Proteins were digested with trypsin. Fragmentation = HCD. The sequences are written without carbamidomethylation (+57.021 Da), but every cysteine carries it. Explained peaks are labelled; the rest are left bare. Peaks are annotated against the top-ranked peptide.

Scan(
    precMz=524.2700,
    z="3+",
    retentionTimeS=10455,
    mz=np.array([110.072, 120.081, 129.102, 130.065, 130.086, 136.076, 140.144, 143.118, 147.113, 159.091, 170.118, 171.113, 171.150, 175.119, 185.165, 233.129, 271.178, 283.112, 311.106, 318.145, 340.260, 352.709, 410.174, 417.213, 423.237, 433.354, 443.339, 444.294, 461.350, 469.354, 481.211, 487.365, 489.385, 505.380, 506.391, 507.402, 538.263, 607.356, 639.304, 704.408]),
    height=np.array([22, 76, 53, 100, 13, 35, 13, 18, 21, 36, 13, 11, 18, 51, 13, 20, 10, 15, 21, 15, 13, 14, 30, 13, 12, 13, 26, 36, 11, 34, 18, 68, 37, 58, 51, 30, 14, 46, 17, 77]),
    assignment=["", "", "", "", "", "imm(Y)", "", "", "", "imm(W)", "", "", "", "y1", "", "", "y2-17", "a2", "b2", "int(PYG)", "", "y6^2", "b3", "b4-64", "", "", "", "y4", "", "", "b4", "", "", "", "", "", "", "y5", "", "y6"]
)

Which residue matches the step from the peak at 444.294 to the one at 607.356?
Spacing 163.062 -> tyrosine (Y), residue mass 163.063.

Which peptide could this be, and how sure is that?
M[+15.9949]YVAVWTPYGVLR
Estimated confidence: 90%

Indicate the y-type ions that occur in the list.
y1, y4, y5 and y6.

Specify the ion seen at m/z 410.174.
The ion at m/z 410.174 is b3, corresponding to the first 3 residues (MYV), charge 1+.